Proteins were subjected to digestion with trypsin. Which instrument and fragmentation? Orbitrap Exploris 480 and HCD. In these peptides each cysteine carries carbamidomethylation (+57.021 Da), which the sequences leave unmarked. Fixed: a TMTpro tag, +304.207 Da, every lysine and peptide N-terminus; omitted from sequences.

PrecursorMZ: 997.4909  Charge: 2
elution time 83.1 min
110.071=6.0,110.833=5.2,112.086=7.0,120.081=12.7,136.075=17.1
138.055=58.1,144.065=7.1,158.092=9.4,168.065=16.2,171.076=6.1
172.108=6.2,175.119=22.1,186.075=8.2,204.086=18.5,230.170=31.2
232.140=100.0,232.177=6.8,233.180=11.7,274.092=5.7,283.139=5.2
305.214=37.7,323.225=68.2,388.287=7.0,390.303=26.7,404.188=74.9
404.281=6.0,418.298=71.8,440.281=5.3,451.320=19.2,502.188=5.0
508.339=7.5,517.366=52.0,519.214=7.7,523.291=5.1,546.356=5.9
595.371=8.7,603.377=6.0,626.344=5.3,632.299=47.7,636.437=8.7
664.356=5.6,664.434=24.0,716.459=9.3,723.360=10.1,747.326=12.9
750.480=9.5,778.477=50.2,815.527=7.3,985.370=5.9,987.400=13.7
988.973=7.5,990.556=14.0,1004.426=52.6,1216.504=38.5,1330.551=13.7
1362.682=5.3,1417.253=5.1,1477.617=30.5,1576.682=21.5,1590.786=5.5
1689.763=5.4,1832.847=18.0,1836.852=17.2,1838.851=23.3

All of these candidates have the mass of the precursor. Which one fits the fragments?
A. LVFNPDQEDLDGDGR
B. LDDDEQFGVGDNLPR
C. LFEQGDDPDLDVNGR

A = LVFNPDQEDLDGDGR. Number of matched b and y ions: 18 for A, 3 for B and 4 for C.

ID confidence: 99%
Ion assignments: 112.09: R-17 immonium | 120.08: F immonium | 158.09: y1-17 | 175.12: y1 | 232.14: y2 | 305.21: whole tag | 390.30: a1 | 404.19: y4 | 418.30: b1 | 502.19: y5-17 | 517.37: b2 | 519.21: y5 | 632.30: y6 | 636.44: a3 | 664.43: b3 | 747.33: y7 | 750.48: a4 | 778.48: b4 | 987.40: y9-17 | 988.97: p-17^2+ | 990.56: b6 | 1004.43: y9 | 1216.50: y11 | 1330.55: y12 | 1362.68: b9 | 1477.62: y13 | 1576.68: y14 | 1590.79: b11